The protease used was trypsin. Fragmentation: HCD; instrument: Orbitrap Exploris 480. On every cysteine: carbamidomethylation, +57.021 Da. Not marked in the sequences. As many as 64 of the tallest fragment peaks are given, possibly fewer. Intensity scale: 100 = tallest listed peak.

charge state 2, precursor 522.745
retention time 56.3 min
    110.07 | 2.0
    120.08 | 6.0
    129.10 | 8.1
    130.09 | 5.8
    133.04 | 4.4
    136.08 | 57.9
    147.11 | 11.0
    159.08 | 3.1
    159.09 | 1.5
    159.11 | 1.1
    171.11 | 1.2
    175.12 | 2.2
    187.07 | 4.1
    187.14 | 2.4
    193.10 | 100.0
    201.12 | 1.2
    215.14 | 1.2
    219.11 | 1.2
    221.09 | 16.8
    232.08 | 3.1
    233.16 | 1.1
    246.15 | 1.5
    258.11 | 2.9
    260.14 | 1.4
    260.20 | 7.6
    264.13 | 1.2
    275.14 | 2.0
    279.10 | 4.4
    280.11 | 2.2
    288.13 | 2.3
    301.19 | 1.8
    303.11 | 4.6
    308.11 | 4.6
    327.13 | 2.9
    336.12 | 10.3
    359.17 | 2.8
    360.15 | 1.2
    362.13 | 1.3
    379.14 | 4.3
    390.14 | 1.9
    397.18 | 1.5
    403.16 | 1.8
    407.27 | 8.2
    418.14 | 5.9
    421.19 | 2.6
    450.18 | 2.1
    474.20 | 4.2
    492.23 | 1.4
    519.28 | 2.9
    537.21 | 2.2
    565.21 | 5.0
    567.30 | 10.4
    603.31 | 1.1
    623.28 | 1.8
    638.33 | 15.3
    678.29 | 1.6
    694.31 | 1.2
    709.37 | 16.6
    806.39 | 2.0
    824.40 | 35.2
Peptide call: GYDAACFLK (confidence 99%)
Chemical formula: C47H69N11O14S | Theoretical neutral mass: 1043.4746 Da | Bond coverage: 7 of 8 | Measured neutral mass: 1043.475 Da
Assignments: 193.10 a2; 136.08 imm(Y); 824.40 y7; 221.09 b2; 709.37 y6; 638.33 y5; 147.11 y1; 567.30 y4; 336.12 b3; 407.27 y3; 129.10 y1-H2O; 260.20 y2; 120.08 imm(F); 418.14 DAAC internal; 130.09 y1-NH3; 308.11 CF internal; 303.11 AAC internal; 279.10 YD internal; 133.04 imm(C(cam)); 379.14 ACF internal; 187.07 DA internal; 159.08 DA-CO internal; 232.08 AC internal; 258.11 DAA internal; 421.19 CFL internal; 280.11 CF-CO internal; 450.18 AACF internal; 806.39 y7-H2O; 492.23 ACFL internal